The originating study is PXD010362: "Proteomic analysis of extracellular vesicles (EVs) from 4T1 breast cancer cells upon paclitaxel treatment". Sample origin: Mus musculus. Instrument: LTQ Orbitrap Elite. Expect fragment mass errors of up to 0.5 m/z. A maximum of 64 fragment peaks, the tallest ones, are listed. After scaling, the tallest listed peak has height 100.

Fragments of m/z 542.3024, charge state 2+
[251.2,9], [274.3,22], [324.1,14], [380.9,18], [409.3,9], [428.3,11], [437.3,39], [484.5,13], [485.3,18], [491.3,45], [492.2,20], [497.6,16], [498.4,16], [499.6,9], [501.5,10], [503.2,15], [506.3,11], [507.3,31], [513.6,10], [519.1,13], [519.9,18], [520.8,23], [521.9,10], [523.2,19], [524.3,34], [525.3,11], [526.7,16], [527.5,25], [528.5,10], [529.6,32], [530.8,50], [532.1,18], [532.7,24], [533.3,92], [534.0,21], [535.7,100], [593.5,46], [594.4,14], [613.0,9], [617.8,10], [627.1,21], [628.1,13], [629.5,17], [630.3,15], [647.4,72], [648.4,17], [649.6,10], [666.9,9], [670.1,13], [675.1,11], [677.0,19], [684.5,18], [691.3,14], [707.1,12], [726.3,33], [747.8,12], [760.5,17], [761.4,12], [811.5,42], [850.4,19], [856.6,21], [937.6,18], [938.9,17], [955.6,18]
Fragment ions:
324.1 b3 or y5++
380.9 y6++
437.3 b4
491.3 y4
492.2 y4 isotope
533.3 precursor-H2O++
593.5 b5
594.4 b5 isotope
647.4 y5
648.4 y5 isotope
760.5 y6
850.4 b7
937.6 b8
955.6 y8-NH3
Ranked matches: {"[-17.0265]-QVLIRPC[+57.0215]SK": "95%"}
Formula: C47H82N14O13S; Theoretical neutral mass: 1082.5907 Da; Matched intensity: 32%; Protein: Small ribosomal subunit protein uS8 (Rps15a, P62245); Position in protein: 24-32